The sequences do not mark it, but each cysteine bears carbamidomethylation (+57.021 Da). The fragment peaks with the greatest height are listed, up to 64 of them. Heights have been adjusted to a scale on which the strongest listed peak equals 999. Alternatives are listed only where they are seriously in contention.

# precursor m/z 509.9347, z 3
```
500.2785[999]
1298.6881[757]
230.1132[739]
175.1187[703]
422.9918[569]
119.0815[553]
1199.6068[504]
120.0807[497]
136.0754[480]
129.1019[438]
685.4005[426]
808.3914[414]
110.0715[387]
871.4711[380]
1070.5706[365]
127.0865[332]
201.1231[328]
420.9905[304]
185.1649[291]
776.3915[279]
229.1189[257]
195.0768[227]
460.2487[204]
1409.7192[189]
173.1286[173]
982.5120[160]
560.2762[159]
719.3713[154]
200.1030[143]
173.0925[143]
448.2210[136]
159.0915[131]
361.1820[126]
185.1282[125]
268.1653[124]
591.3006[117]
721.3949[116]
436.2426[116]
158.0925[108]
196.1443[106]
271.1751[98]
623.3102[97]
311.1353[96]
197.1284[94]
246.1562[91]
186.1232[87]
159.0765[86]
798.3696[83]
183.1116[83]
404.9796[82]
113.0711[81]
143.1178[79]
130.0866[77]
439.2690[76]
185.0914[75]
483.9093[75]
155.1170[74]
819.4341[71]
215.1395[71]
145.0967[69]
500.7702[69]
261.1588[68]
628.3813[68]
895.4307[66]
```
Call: TQVEAQWGKPLDR
Confidence: almost certain
Molecular formula: C67H106N20O21 | Matched intensity: 39% | Bond coverage: 8 of 12 | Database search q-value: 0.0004 | Measured neutral mass: 1526.782 Da
Ions assigned:
```
500.2785[999] (y4)
1298.6881[757] (y11)
230.1132[739] (b2)
175.1187[703] (y1)
422.9918[569] (none)
119.0815[553] (none)
1199.6068[504] (y10)
120.0807[497] (none)
136.0754[480] (none)
129.1019[438] (none)
685.4005[426] (y6)
808.3914[414] (none)
110.0715[387] (none)
871.4711[380] (y7)
1070.5706[365] (y9)
127.0865[332] (none)
201.1231[328] (none)
420.9905[304] (none)
185.1649[291] (none)
776.3915[279] (none)
229.1189[257] (none)
195.0768[227] (none)
460.2487[204] (none)
1409.7192[189] (y12-NH3)
173.1286[173] (none)
982.5120[160] (y8-NH3)
560.2762[159] (none)
719.3713[154] (none)
200.1030[143] (none)
173.0925[143] (none)
448.2210[136] (none)
159.0915[131] (immonium W)
361.1820[126] (none)
185.1282[125] (none)
268.1653[124] (none)
591.3006[117] (y10-H2O++)
721.3949[116] (none)
436.2426[116] (y7++)
158.0925[108] (y1-NH3)
196.1443[106] (none)
271.1751[98] (none)
623.3102[97] (none)
311.1353[96] (none)
197.1284[94] (none)
246.1562[91] (none)
186.1232[87] (none)
159.0765[86] (none)
798.3696[83] (none)
183.1116[83] (none)
404.9796[82] (none)
113.0711[81] (none)
143.1178[79] (none)
130.0866[77] (none)
439.2690[76] (none)
185.0914[75] (none)
483.9093[75] (none)
155.1170[74] (none)
819.4341[71] (none)
215.1395[71] (none)
145.0967[69] (none)
500.7702[69] (none)
261.1588[68] (none)
628.3813[68] (y5)
895.4307[66] (none)
```

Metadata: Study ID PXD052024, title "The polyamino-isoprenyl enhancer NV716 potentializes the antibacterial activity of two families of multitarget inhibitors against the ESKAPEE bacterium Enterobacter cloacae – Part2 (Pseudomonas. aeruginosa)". The sample was prepared from Pseudomonas aeruginosa BWHPSA046. The sample: strain: PAO1; material: total cell lysate; extract: streptavidin enrichment of desthiobiotin-clicked proteins. Cleavage enzyme: trypsin. Run on Q Exactive Plus. Charge deconvolution was applied to those fragments whose charge was readable.